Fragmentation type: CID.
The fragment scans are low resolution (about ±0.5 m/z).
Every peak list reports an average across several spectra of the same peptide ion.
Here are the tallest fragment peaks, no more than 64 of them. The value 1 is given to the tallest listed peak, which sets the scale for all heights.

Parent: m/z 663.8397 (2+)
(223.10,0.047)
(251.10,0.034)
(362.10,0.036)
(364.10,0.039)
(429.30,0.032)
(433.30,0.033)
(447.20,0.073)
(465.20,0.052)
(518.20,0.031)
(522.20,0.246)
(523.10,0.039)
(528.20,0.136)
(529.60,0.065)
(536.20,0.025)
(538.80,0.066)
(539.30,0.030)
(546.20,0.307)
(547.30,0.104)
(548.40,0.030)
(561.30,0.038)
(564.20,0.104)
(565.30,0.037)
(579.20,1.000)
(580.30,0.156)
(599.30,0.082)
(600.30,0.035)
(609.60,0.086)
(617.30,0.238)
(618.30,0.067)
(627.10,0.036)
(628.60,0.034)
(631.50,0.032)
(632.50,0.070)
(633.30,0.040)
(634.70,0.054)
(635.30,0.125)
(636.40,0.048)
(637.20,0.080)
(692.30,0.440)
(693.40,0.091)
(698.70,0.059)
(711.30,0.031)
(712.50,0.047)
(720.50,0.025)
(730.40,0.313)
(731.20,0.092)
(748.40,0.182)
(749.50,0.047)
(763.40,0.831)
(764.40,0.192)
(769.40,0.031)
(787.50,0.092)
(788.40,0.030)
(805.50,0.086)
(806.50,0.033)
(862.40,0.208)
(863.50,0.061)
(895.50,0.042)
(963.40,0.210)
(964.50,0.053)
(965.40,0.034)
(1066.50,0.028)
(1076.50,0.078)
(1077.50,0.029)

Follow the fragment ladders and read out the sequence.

The neutral mass is 1325.665 Da for the 2+ precursor at m/z 663.8397.

y-ion ladder, read starting at the C-terminus, from H2O plus a proton (19.018):
y(n) 362.10: +343.08 = a gap (residues unknown)
y(n) 522.20: +160.10 = a gap that may be C + G (this step gives no order)
y(n) 579.20: +57.00 = G
y(n) 692.30: +113.10 = L/I
y(n) 763.40: +71.10 = A
y(n) 862.40: +99.00 = V
y(n) 963.40: +101.00 = T
y(n) 1076.50: +113.10 = L/I
Last y ion to MH+: 250.17 = a gap that may be C + F, or C + M(+15.99), or H + L/I, or S + Y (this step gives no order)

Starting from a proton (1.007), the b series reads from the N-terminus:
b2 251.10: +250.09 = a gap that may be C + F, or C + M(+15.99), or H + L/I, or S + Y (this step gives no order)
b3 364.10: +113.00 = L/I
b4 465.20: +101.10 = T
b5 564.20: +99.00 = V
b6 635.30: +71.10 = A
b7 748.40: +113.10 = L/I
b8 805.50: +57.10 = G
b(n) 965.40: +159.90 = a gap that may be C + G (this step gives no order)
b(n) 1066.50: +101.10 = T
From the last b ion up to MH+ less water: 242.16 = a gap that may be E + L/I, or K/Q + N (this step gives no order)

What the steps support is [250.09]LTVALG[159.90]T[242.16]; they leave the rest open. Each L may be isoleucine.

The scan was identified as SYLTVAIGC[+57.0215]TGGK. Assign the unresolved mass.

SY weighs 250.095, for the gap of 250.09.
C[+57.0215] weighs 160.031, for the gap of 159.90.
GGK weighs 242.138, for the gap of 242.16.
Total: 1325.665 Da calculated, 1325.665 Da from the precursor.

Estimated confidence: very strong
Marked peaks:
y6: 579.20
y8: 763.40
y7: 692.30
b7-H2O: 730.40
b5-H2O: 546.20
y5: 522.20
b6-H2O: 617.30
y10: 963.40
y9: 862.40
y8 iso1: 764.40
b7: 748.40
y6 iso1: 580.30
b6: 635.30
b5: 564.20
b5-H2O iso1: 547.30
b8-H2O: 787.50
y7 iso1: 693.40
b8: 805.50
y11: 1076.50
b4-H2O: 447.20
b6-H2O iso1: 618.30
y11²⁺: 538.80
y9 iso1: 863.50
y10 iso1: 964.50
b4: 465.20
b6 iso1: 636.40
a2: 223.10
b7 iso1: 749.50
b3: 364.10
y5 iso1: 523.10
y6-H2O: 561.30
b5 iso1: 565.30
y4: 362.10
b9: 965.40
b2: 251.10
b8 iso1: 806.50
b8-H2O iso1: 788.40
y11 iso1: 1077.50
b10: 1066.50
a5: 536.20